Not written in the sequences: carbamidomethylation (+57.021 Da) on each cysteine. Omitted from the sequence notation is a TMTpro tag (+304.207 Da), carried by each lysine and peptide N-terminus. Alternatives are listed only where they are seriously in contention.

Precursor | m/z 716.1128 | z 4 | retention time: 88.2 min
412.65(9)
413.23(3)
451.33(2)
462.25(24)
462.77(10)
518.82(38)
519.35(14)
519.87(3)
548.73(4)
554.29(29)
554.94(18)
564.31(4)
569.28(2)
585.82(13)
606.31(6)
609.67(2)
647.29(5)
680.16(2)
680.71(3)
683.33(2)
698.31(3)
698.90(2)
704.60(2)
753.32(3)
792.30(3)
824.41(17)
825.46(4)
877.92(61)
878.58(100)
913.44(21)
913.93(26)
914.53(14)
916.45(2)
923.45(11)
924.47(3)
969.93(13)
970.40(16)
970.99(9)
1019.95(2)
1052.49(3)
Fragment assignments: [(877.92, "y15^2"), (585.82, "y15^3"), (913.93, "y16^2"), (970.40, "y17^2"), (606.31, "b3"), (824.41, "b5"), (923.45, "b6"), (462.25, "b6^2"), (518.82, "b7^2"), (554.29, "b8^2"), (825.46, "b5 isotope"), (924.47, "b6 isotope")]
Candidate: DADFAVLAPDETFTVDPAELQHR
Assignment confidence: 0.90
Also possible: none found
Modifications: only the fixed ones
Bond coverage: 5 of 22
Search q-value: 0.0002
Organism: Streptomyces formicae
Order not fixed by the main ion series: D1-D3, F4-A5, P9-R23

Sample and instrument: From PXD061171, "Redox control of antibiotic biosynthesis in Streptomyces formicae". The sample comes from Streptomyces formicae. Digestion: trypsin. Instrument: Orbitrap Eclipse; fragmentation: CID. Expect fragment mass errors of up to 0.5 m/z.